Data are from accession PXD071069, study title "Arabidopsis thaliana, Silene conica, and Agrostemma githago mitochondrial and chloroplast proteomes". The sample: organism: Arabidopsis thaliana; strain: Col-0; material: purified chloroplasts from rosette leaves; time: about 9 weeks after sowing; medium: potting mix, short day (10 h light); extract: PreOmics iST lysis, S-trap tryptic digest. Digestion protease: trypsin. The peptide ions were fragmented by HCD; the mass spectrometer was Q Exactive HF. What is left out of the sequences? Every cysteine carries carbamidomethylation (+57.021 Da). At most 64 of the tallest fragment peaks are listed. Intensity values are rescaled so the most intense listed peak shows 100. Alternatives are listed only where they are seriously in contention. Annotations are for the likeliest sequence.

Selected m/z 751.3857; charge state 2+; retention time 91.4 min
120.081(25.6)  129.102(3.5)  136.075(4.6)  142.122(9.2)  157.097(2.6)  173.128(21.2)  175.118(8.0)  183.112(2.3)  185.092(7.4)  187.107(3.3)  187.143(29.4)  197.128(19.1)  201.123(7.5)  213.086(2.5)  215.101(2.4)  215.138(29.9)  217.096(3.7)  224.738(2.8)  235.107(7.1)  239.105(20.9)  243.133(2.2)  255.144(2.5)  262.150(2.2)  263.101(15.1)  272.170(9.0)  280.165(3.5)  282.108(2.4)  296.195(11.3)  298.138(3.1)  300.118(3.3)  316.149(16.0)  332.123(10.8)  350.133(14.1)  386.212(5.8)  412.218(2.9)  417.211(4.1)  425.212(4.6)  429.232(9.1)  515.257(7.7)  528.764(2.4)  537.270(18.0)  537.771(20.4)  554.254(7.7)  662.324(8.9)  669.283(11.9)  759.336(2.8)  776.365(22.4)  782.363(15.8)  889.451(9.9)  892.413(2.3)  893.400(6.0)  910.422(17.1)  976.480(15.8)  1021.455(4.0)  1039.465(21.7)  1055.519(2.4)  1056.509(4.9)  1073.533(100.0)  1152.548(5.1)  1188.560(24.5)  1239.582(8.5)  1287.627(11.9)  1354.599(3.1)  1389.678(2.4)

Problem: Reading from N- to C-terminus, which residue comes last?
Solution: Arginine, i.e. R.

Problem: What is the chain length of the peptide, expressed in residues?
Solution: Peptide length = 13 residues.

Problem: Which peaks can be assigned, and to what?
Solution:
120.081,imm(F)
157.097,int(PS-CO)
173.128,int(TV-CO)
175.118,y1
183.112,int(TV-H2O)
185.092,int(PS)
187.107,int(VD-CO)
187.143,a2
197.128,b2-H2O
201.123,int(TV)
213.086,int(DP)
215.101,int(VD)
215.138,b2
255.144,y2-NH3
272.170,y2
282.108,int(DPS-H2O)
296.195,b3-H2O
298.138,int(TVD-H2O)
300.118,int(DPS)
316.149,int(TVD)
386.212,y3
412.218,int(PSLN)
429.232,b4
515.257,y4
537.270,y9^2
537.771,y9^2 iso1
662.324,y5
759.336,y6-NH3
776.365,y6
889.451,y7
976.480,y8
1055.519,y9-H2O
1056.509,y9-NH3
1073.533,y9
1188.560,y10
1287.627,y11

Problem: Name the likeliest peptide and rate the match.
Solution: {"ITVDPSLNFENPR": "99%"}